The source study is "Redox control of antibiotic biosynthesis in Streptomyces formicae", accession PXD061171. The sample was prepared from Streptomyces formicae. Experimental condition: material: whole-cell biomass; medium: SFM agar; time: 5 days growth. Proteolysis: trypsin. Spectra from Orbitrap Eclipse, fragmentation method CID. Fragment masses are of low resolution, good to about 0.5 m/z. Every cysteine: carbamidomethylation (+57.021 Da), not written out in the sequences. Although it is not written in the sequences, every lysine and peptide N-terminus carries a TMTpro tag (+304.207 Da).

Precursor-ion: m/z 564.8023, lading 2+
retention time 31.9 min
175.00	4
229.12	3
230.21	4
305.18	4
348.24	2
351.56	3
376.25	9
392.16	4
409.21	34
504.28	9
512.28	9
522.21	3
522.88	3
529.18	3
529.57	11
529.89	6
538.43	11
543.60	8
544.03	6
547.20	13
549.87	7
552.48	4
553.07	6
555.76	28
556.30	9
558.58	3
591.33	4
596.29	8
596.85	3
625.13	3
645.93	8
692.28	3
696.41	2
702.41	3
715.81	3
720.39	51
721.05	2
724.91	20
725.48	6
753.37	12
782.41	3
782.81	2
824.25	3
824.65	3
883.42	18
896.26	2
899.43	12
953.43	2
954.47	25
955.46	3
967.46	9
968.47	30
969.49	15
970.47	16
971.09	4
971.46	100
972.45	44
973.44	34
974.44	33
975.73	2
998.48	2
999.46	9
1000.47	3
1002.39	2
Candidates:
1. AQSEYAR, 0.99
Modified residues: only the fixed ones | Molecular formula: C42[13C]7H78N12[15N]2O16 | Calculated mass: 1127.5896 Da | Precursor error: +0.4 ppm | Backbone bonds with an ion: 6 of 6 | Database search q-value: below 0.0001 | Source protein: DUF1696 domain-containing protein (KY5_4183c, A0A291QBW7) | Protein's organism: Streptomyces formicae | Neutral mass: 1127.590 Da
Ions assigned:
b4	720.39
y3	409.21
parent-H2O(2+)	555.76
b6	954.47
b5	883.42
y6	753.37
y4	538.43
b1	376.25
b2	504.28
y1	175.00
b3	591.33
y3-NH3	392.16
b6 M+1	955.46
b4-H2O	702.41
y2-NH3	229.12
a1	348.24